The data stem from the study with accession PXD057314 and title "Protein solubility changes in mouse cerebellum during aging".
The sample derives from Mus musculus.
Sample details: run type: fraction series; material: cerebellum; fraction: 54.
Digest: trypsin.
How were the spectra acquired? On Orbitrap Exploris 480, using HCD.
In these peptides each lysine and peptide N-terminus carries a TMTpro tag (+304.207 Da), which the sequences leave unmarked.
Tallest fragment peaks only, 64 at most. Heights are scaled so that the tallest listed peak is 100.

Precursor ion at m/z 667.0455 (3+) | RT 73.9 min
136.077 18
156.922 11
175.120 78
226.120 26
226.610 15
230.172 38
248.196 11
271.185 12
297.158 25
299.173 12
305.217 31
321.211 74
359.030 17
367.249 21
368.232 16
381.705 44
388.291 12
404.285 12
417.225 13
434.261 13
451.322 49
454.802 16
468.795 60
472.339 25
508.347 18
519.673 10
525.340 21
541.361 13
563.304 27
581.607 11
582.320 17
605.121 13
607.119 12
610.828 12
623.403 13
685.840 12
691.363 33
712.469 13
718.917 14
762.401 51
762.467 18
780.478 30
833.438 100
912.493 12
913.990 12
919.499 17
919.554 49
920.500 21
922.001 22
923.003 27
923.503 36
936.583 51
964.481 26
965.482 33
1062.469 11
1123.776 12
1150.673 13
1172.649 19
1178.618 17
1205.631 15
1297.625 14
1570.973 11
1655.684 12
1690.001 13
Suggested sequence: EEQAAMVPQAVPLRR, 99%
PTMs: only the fixed ones
Chemical formula: C80[13C]7H148N24[15N]2O25S
Theoretical neutral mass: 1998.1005 Da
Mass error: +7.1 ppm
Share of listed intensity explained: 41%
Protein match: Palmitoyltransferase ZDHHC12 (Zdhhc12, Q8VC90)
Protein positions: 84-98
Organism: Mus musculus
Identified fragments: 175.120 y1; 271.185 y4²⁺; 297.158 int PQA; 299.173 int QAV; 305.217 tag ion; 367.249 int PLR; 434.261 b1; 468.795 y8²⁺; 541.361 y4; 563.304 b2; 623.403 y5-NH3; 691.363 b3; 718.917 y13²⁺; 762.401 b4; 833.438 b5; 919.554 y8-NH3; 936.583 y8; 964.481 b6